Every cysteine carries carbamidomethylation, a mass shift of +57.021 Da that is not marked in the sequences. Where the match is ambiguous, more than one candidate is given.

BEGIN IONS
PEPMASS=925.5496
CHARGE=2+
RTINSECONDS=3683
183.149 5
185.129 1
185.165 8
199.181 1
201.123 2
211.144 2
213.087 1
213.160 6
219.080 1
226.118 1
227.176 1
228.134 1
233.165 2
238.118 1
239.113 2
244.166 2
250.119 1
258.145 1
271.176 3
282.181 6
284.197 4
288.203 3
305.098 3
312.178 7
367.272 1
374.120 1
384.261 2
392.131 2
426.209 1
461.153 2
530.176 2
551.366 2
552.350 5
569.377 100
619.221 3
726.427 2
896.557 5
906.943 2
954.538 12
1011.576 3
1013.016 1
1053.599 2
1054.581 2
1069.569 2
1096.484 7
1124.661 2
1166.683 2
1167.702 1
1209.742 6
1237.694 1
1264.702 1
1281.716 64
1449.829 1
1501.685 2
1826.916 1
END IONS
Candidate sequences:
1. VIAATNRIDVLDPALLR	99%
Mods: none
Elemental formula: C82H144N24O24
Theoretical neutral mass: 1849.0785 Da
Precursor mass error: +3.3 ppm
Matched intensity: 76%
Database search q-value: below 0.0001
Neutral mass: 1849.085 Da
Order not fixed by the main ion series: V1-I2, A4-R7, P13-L15, L16-R17
Interpreted peaks:
185.129,IA internal
185.165,a2
199.181,LL-CO internal
213.087,DP internal
213.160,b2
227.176,LL internal
271.176,y2-NH3
282.181,PAL internal
284.197,b3
288.203,y2
384.261,y3-NH3
552.350,y5-NH3
569.377,y5
726.427,b7
896.557,y8
954.538,b9
1011.576,y9
1053.599,b10
1124.661,y10
1166.683,b11
1281.716,b12

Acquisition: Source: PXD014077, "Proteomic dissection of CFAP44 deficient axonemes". The sample analysed here came from Leishmania mexicana MHOM/GT/2001/U1103. Recorded for this sample: strain: MHOM/GT/2001/U1103 Cas9 T7; material: flagellar skeletons (axonemes) of promastigotes; genotype: parental (Cas9 T7); extract: detergent- and salt-insoluble flagellar skeleton fraction. The proteins had been digested by trypsin. Instrument: Q Exactive, HCD.